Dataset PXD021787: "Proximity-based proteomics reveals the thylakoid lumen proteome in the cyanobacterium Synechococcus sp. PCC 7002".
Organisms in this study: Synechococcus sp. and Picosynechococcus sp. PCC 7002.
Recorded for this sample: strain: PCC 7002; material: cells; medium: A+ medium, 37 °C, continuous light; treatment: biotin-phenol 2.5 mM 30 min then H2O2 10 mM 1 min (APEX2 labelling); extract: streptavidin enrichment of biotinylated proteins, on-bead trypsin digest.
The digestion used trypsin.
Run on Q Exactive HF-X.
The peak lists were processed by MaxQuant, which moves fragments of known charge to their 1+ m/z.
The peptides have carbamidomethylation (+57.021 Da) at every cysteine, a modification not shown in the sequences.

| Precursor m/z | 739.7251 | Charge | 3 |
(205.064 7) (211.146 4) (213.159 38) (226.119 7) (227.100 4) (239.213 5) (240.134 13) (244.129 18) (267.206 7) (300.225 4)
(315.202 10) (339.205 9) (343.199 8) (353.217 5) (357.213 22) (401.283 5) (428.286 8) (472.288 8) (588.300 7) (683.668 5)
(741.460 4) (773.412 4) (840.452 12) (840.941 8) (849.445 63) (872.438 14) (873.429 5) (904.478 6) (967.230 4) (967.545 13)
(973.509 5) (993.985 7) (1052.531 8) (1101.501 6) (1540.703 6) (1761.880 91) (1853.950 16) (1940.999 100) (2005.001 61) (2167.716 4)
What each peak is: -
ID: unidentified
Precursor neutral mass: 2216.153 Da